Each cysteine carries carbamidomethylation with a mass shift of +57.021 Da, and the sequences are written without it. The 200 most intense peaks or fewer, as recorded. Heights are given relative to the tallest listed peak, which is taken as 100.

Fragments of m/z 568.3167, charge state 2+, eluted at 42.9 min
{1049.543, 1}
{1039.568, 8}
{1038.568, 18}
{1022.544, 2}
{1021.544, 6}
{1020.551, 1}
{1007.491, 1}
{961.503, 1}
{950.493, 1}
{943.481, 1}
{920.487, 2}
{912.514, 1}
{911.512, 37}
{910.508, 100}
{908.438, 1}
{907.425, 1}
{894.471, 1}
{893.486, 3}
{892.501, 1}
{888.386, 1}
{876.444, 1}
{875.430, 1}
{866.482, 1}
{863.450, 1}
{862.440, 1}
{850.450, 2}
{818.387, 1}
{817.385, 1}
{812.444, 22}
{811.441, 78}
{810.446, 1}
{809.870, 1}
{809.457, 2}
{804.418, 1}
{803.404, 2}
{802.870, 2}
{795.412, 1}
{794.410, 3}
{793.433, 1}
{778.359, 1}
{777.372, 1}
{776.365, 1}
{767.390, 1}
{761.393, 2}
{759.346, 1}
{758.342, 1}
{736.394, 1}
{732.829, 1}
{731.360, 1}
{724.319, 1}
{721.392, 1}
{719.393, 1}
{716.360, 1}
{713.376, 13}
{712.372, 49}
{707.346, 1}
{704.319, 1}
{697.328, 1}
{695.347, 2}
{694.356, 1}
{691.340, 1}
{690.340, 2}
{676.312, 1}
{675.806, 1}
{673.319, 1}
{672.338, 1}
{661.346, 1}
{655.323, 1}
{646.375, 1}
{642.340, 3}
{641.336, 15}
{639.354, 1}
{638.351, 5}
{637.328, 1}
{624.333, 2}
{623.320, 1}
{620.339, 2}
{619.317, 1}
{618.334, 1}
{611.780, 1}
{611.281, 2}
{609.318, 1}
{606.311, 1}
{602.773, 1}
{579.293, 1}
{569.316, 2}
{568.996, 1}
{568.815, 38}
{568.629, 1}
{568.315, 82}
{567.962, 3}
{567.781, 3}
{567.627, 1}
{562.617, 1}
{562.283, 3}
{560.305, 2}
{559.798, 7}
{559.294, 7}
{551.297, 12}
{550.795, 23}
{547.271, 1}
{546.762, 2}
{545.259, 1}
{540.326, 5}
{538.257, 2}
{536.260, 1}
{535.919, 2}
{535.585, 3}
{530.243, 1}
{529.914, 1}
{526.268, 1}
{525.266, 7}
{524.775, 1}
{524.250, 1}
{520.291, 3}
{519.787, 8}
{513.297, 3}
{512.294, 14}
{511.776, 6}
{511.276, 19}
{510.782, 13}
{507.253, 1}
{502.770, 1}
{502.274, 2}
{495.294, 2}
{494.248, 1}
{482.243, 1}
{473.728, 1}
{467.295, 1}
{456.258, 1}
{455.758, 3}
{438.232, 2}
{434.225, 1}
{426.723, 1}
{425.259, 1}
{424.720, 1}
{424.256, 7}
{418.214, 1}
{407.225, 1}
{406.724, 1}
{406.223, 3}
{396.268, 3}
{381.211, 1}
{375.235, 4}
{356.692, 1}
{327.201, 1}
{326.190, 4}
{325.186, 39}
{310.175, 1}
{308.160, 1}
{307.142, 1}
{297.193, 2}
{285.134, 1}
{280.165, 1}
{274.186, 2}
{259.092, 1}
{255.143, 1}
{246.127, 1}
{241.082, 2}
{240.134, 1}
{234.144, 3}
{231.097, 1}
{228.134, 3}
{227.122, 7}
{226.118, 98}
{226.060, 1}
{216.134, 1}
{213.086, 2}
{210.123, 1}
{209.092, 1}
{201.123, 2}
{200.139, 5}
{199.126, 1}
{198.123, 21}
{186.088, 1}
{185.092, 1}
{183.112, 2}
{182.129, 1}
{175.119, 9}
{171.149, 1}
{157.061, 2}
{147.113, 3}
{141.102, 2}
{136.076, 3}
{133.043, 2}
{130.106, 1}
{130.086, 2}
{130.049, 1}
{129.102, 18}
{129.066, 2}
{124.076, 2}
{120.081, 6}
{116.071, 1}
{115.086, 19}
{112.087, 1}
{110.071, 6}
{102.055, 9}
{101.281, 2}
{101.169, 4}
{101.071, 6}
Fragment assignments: {"175.119": "y1", "274.186": "y2", "375.235": "y3", "512.294": "y4", "641.336": "y5", "712.372": "y6", "356.692": "y6^2+", "811.441": "y7", "406.223": "y7^2+", "910.508": "y8", "455.758": "y8^2+", "1038.568": "y9", "519.787": "y9^2+", "226.118": "b2", "325.186": "b3", "424.256": "b4", "495.294": "b5", "624.333": "b6", "761.393": "b7", "862.440": "b8", "961.503": "b9", "623.320": "y5-18", "694.356": "y6-18", "695.347": "y6-17", "793.433": "y7-18", "794.410": "y7-17", "892.501": "y8-18", "893.486": "y8-17", "1020.551": "y9-18", "1021.544": "y9-17", "510.782": "y9-18^2+", "511.276": "y9-17^2+", "209.092": "b2-17", "308.160": "b3-17", "198.123": "a2", "297.193": "a3", "467.295": "a5", "568.315": "p^2+", "183.112": "internal TV-18", "200.139": "internal QV-28", "201.123": "internal TV", "228.134": "internal QV", "327.201": "internal QVV", "101.071": "immonium Q", "102.055": "immonium E", "110.071": "immonium H", "112.087": "immonium R-17", "199.126": "a2 13C", "227.122": "b2 13C", "326.190": "b3 13C", "406.724": "y7^2+ 13C", "407.225": "y7^2+ 13C2", "425.259": "b4 13C", "456.258": "y8^2+ 13C", "511.776": "y9-17^2+ 13C", "513.297": "y4 13C", "520.291": "y9^2+ 13C", "568.815": "p^2+ 13C", "569.316": "p^2+ 13C2", "642.340": "y5 13C", "713.376": "y6 13C", "795.412": "y7-17 13C", "812.444": "y7 13C", "863.450": "b8 13C", "911.512": "y8 13C", "912.514": "y8 13C2", "1022.544": "y9-17 13C", "1039.568": "y9 13C"}
First choice: PQVVAEHTVR
Posterior probability: 0.99
Modified residues: none; Monoisotopic mass: 1134.6146 Da; Precursor mass error: +3.8 ppm; Bonds covered: 9 of 9; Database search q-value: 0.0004; Neutral mass: 1134.619 Da; Residues whose order the peaks leave open: none

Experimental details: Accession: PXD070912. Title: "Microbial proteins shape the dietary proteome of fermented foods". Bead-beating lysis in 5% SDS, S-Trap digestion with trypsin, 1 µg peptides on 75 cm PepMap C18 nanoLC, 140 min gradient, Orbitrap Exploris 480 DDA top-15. Experimental condition: material: tempeh; extract: SDS lysate, S-Trap tryptic peptides. Digestion enzyme: trypsin. MS instrument: Orbitrap Exploris 480 | fragmentation: HCD.